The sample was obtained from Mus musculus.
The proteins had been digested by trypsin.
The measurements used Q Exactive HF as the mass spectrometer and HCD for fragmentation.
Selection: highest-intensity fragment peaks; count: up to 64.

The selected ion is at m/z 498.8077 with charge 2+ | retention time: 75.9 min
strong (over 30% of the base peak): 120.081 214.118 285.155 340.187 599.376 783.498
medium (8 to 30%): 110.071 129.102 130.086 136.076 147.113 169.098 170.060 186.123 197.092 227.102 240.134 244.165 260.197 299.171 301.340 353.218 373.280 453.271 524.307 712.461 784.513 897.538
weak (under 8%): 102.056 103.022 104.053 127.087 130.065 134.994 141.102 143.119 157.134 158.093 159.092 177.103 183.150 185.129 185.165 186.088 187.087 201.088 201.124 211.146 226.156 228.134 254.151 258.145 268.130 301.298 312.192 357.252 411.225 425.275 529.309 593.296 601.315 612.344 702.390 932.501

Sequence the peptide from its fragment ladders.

From precursor m/z 498.8077 and charge 2+, the neutral mass comes to 995.601 Da.

With water plus a proton (19.018) as the starting point, the y ladder from the C-terminus reads:
y1 147.113: +128.095 = K
y2 260.197: +113.084 = L/I
y3 373.280: +113.083 = L/I
y5 599.376: +226.096 = a gap (could be E + P, in either order)
y6 712.461: +113.085 = L/I
y7 783.498: +71.037 = A
y8 897.538: +114.040 = N
Remainder from the last y ion to MH+: 99.07 = V

b series, reading in from the N-terminus, initial value a proton (1.007):
b2 214.118: +213.111 = a gap (could be G + R, or N + V, in either order)
b3 285.155: +71.037 = A

From these steps alone: VNAL<gap 226.096>LLK. Leu and Ile weigh the same, so both are written L.

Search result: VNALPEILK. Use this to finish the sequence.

226.096 Da is PE, whose residues add up to 226.095.
The whole peptide comes to 995.602 Da, against 995.601 measured.

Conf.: near certain, 99%
Matched peaks: {"imm(E)": 102.056, "y1-H2O": 129.102, "y1-NH3": 130.086, "y1": 147.113, "internal-AL-CO": 157.134, "internal-NA-CO": 158.093, "internal-LP-CO": 183.150, "internal-AL": 185.129, "internal-NA": 186.088, "a2": 186.123, "b2-NH3": 197.092, "internal-LP": 211.146, "b2": 214.118, "internal-PE": 227.102, "y2": 260.197, "b3-NH3": 268.130, "b3": 285.155, "internal-NAL": 299.171, "internal-LPE": 340.187, "y3": 373.280, "internal-ALPE": 411.225, "internal-LPEI": 453.271, "y5": 599.376, "y6": 712.461, "y7": 783.498, "y8": 897.538}